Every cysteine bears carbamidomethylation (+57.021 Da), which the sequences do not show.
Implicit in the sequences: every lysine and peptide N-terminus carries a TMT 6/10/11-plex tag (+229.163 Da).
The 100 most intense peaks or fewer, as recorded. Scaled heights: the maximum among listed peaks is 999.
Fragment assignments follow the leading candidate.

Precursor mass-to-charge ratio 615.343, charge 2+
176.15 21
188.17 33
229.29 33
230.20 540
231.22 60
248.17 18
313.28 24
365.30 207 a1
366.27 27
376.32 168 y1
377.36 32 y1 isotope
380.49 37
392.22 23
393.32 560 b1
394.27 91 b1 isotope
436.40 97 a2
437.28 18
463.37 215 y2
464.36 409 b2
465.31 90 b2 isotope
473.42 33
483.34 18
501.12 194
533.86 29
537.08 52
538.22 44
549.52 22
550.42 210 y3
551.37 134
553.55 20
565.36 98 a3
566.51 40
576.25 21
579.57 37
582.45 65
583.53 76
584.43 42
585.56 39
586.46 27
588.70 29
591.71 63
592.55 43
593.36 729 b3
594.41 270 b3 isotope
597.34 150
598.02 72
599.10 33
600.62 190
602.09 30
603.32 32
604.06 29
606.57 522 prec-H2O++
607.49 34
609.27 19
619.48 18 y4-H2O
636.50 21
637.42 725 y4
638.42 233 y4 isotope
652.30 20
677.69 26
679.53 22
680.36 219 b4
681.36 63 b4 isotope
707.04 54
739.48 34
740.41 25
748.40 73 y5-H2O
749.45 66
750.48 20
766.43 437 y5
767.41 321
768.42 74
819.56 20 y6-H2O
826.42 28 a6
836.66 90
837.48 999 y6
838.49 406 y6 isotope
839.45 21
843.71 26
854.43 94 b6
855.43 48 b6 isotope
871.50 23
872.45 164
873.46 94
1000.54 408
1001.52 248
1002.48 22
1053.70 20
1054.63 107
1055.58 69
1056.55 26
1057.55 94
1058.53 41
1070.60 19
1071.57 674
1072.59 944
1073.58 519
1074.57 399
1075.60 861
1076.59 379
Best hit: YAESSSK
Assignment confidence: 99%
Formula: C48[13C]8H90N10[15N]2O18
Calculated mass: 1228.6705 Da
Species: Homo sapiens
Residues whose order the peaks leave open: none

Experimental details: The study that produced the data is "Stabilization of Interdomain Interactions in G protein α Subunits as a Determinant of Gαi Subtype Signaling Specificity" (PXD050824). Organism of origin: Homo sapiens. Proximity-labeling proteomics compared the interaction partners of the closely related G protein subunits Gαi1 and Gαi2 to explain why Gαi1 engages targets such as PDZ-RhoGEF more strongly. Labeled proteins were digested on bead, multiplexed with TMT 11-plex and fractionated, so each run mixes all conditions. Cleavage enzyme: trypsin. Mass spectrometer Orbitrap Fusion, fragmentation CID. Low-resolution MS/MS; allow 0.5 m/z on fragment masses.